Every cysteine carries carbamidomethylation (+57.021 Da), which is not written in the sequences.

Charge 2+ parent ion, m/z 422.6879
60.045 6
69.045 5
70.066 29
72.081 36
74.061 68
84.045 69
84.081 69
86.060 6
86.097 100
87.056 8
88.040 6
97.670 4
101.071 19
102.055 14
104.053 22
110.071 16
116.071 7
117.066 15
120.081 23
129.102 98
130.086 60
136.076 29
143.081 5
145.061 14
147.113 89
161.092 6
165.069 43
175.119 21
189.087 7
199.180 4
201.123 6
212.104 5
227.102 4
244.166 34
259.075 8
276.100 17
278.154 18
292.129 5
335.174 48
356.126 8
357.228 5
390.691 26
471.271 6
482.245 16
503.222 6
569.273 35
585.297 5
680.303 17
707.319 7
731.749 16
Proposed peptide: M[Oxidation]QSFGMK, almost certain
Precursor mass error: -0.8 ppm | Matched intensity: 55% | Bonds covered: 5 of 6 | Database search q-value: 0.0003 | Organism: Homo sapiens | Observed mass: 843.361 Da
Ion assignments:
147.113,y1
278.154,y2
335.174,y3
482.245,y4
569.273,y5
276.100,b2
129.102,y1-H2O
130.086,y1-NH3
680.303,y6-NH3
212.104,b2-CH4SO
259.075,b2-NH3
503.222,b5-CH4SO
390.691,precursor-CH4SO^2
292.129,int SFG
60.045,Imm-S
84.045,Imm-Q-NH3
84.081,Imm-K-NH3
101.071,Imm-Q
104.053,Imm-M
120.081,Imm-F

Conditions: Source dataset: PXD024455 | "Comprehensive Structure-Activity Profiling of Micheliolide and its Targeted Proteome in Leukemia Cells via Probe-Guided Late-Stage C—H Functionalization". Derived from Homo sapiens. Sample conditions: strain: M9-ENL1; material: cell lysate; extract: neutravidin pull-down with biotinylated micheliolide probe. Proteins were subjected to digestion with trypsin. Acquisition details: instrument Q Exactive Plus, fragmentation HCD.